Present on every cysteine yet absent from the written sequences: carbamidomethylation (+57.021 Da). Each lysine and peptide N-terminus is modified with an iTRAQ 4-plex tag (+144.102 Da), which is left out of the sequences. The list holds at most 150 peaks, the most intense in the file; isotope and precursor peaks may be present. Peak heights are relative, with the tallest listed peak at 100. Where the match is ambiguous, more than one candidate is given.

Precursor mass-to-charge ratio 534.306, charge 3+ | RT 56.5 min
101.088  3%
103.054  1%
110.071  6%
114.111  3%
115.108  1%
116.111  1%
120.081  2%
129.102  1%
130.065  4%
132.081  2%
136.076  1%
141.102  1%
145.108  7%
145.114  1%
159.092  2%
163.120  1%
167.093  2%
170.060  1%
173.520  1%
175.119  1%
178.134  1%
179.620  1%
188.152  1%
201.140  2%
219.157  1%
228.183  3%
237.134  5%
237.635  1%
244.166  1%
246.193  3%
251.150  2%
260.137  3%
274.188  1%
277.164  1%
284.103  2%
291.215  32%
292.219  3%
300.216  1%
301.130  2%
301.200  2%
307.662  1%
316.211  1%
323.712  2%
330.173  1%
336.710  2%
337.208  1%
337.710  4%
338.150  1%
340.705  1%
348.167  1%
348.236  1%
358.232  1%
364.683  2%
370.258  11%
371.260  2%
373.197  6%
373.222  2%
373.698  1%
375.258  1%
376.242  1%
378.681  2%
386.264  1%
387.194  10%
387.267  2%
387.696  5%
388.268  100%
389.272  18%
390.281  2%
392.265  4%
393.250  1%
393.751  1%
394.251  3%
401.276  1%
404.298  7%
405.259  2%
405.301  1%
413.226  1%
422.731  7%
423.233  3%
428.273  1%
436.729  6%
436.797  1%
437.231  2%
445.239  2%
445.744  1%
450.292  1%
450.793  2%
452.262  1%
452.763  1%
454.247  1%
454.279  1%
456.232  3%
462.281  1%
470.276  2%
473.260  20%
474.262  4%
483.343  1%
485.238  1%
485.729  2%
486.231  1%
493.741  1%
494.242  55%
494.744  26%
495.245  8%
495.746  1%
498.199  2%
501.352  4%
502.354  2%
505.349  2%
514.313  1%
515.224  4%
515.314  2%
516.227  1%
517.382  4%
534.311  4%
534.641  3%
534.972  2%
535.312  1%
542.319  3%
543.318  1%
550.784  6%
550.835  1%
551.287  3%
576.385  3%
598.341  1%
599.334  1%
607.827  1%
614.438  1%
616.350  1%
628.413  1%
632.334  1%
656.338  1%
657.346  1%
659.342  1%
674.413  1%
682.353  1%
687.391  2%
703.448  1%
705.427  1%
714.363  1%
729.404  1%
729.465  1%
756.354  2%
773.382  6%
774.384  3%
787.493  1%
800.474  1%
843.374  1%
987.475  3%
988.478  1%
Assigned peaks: y1 (291.22), y2 (388.27), y3 (501.35), y4 (614.44), y5 (729.47), b2 (358.23), b2++ (179.62), b3 (473.26), b3++ (237.13), b4 (659.34), b4++ (330.17), b5 (773.38), b5++ (387.19), b6++ (436.73), b7 (987.48), b7++ (494.24), b8++ (550.78), y1-NH3 (274.19), y2-H2O (370.26), y3-H2O (483.34), b3-NH3 (456.23), b5-NH3 (756.35), b5-NH3++ (378.68), b7-H2O++ (485.24), b7-NH3++ (485.73), prec+++ (534.31), int(WN) (301.13), int(DWNV) (515.22), imm. W (159.09), cleaved tag (145.11), reporter (114.11), reporter (115.11), reporter (116.11), b3++ isotope (237.64), y1 isotope (292.22), y2-H2O isotope (371.26), b5++ isotope (387.70), y2 isotope (389.27), b6++ isotope (437.23), b3 isotope (474.26), b7-NH3++ isotope (486.23), b7++ isotope (494.74), b7++ 2nd isotope (495.25), b7++ 3rd isotope (495.75), y3 isotope (502.35), int(DWNV) isotope (516.23), prec+++ isotope (534.64), prec+++ 2nd isotope (534.97), prec+++ 3rd isotope (535.31), b8++ isotope (551.29), b5 isotope (774.38), b7 isotope (988.48)
Assignment: GRDWNVDLIPK - 99%
Modified residues: only the fixed ones | Molecular formula: C67[13C]6H117N19[15N]2O19 | Calculated mass: 1599.8977 Da | Cleavages seen: 9 of 10 | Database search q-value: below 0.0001 | Residues the ladder does not order: G1-R2

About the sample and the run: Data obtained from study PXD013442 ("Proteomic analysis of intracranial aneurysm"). Sample: Homo sapiens. Experimental condition: material: brain vessel tissue; groups in itraq mix: control and three intracranial aneurysm subgroups (pooled). enzyme=trypsin. For these measurements the instrument was LTQ Orbitrap and fragmentation was done by HCD.